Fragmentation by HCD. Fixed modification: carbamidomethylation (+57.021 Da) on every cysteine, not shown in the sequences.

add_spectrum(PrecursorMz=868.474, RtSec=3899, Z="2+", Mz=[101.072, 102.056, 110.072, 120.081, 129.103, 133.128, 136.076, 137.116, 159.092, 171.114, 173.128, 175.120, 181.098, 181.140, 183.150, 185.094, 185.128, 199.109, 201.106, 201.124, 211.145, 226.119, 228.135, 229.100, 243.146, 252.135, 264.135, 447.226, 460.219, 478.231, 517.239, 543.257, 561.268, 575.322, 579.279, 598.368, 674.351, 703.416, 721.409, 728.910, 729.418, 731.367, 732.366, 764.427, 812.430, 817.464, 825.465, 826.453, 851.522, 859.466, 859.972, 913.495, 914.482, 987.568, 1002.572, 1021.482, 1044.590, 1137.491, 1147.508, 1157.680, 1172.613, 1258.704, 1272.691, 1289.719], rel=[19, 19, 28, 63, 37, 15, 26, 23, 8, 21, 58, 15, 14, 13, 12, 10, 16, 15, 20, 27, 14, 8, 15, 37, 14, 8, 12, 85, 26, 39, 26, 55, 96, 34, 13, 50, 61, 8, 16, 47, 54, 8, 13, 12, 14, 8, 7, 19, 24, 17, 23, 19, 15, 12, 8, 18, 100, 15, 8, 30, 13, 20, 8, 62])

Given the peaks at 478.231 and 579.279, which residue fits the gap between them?
A residue mass of 101.048, that of threonine (T), matches the observed gap of 101.048.

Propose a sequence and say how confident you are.
1. (-17.03)-QPAPTTIGGLNKKPMSL, 99%

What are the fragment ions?
immonium Q 101.07
int(IG) 171.11
a2 181.10
int(PT) 199.11
int(PM-CO) 201.11
y2-H2O 201.12
int(LN) 228.14
int(PM) 229.10
int(NK) 243.15
a3 252.14
y4 447.23
b5-H2O 460.22
b5 478.23
b6-H2O 561.27
y5 575.32
b6 579.28
b7-H2O 674.35
y6 703.42
y14^2 728.91
y14^2 isotope 729.42
b8-H2O 731.37
b8-NH3 732.37
y15^2 764.43
y7 817.46
precursor-H2O^2 859.47
precursor-NH3^2 859.97
y9 987.57
y10 1044.59
y11 1157.68
y12 1258.70
b13-NH3 1272.69
b13 1289.72

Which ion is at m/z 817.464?
The m/z 817.464 peak is y7, meaning the last 7 residues (NKKPMSL), charge 1+.

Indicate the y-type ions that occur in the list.
y4, y5, y6, y7, y9, y10, y11, y12, y14 and y15.